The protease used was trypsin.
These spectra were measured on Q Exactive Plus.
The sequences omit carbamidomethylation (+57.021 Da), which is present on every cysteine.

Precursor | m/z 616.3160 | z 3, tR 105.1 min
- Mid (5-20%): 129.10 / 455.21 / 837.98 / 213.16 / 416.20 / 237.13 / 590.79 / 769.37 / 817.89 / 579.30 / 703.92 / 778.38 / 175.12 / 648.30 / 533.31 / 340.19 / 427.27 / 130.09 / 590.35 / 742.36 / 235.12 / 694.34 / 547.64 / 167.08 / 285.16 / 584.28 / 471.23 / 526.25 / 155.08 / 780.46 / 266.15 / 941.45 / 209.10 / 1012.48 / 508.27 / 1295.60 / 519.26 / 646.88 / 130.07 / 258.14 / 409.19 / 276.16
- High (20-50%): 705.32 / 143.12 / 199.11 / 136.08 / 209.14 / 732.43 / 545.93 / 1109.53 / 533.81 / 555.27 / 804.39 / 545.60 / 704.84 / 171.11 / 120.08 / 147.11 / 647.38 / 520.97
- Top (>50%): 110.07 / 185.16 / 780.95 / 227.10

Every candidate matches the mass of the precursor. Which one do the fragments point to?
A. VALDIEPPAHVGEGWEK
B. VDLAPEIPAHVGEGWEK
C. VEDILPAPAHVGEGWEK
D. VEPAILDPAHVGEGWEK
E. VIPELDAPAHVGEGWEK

E fits best. Match counts for b and y ions: 12 for A, 11 for B, 12 for C, 11 for D and 16 for E.

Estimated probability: 99%
Labelled peaks:
* 110.07 = immonium H
* 129.10 = y1-H2O
* 130.09 = y1-NH3
* 147.11 = y1
* 185.16 = a2
* 213.16 = b2
* 258.14 = y2-H2O
* 276.16 = y2
* 340.19 = int IPE
* 455.21 = int PELD
* 471.23 = y8 2+
* 526.25 = int PELDA
* 545.60 = y15 3+
* 545.93 = y15 3+ isotope
* 555.27 = y10 2+
* 590.79 = y11 2+
* 648.30 = y5
* 704.84 = y13 2+
* 705.32 = y6
* 769.37 = y14 2+
* 804.39 = y7
* 817.89 = y15 2+
* 941.45 = y8
* 1012.48 = y9
* 1109.53 = y10
* 1295.60 = y12